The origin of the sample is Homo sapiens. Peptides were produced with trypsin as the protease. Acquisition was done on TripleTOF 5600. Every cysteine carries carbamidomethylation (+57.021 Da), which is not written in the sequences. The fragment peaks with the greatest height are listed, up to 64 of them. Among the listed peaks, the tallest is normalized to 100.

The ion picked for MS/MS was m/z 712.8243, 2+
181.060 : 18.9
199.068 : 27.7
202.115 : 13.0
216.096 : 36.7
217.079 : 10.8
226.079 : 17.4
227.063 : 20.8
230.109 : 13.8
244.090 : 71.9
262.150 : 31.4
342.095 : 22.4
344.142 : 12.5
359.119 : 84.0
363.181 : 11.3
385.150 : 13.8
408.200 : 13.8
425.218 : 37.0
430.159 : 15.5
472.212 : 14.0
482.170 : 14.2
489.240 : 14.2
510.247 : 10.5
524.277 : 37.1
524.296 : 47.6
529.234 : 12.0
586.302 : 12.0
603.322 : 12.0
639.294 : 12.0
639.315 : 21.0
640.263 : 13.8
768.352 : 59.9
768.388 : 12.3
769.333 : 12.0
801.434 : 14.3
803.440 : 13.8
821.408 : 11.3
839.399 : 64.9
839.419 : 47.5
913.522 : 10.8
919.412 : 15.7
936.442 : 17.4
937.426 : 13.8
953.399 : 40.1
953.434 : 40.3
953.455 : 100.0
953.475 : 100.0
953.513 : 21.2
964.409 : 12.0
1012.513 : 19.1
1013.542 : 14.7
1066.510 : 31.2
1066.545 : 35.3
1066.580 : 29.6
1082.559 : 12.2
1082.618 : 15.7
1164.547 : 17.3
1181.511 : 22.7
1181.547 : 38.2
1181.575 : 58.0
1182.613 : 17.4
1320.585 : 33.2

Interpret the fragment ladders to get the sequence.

The precursor appears at m/z 712.8243 with charge 2+; its neutral mass is 1423.634 Da.

y series, read from the C-terminus, starting from water plus a proton (19.018):
y2 262.150: +243.132 = maybe D + K, or R + S; order not shown
y3 425.218: +163.068 = Y
y4 524.277: +99.059 = V
y5 639.315: +115.038 = D
y6 768.352: +129.037 = E
y7 839.399: +71.047 = A
y8 953.434: +114.035 = N
y9 1066.510: +113.076 = L/I
y10 1181.547: +115.037 = D
Mass difference, last y ion to MH+: 243.09 = maybe D + Q, or E + N, or G + W; order not shown

In the b series, reading runs from the N-terminus and begins at a proton (1.007):
b2 244.090: +243.083 = maybe D + Q, or E + N, or G + W; order not shown
b3 359.119: +115.029 = D
b4 472.212: +113.093 = L/I

Partial sequence: [243.083 Da]DLNAEDVY[243.132 Da]. Leu and Ile weigh the same, so both are written L.

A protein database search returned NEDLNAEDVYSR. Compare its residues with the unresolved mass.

243.083 = NE (calculated 243.086)
243.132 = SR (calculated 243.133)
Total: 1423.622 Da calculated, 1423.634 Da from the precursor.

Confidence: confident
Identified fragments: 262.15 y2 | 425.22 y3 | 524.28 y4 | 639.32 y5 | 768.35 y6 | 839.40 y7 | 953.43 y8 | 1066.51 y9 | 1181.55 y10 | 244.09 b2 | 359.12 b3 | 472.21 b4 | 226.08 b2-H2O | 227.06 b2-NH3 | 342.10 b3-NH3 | 640.26 b6-NH3 | 216.10 a2 | 344.14 internal EDV | 430.16 internal NAED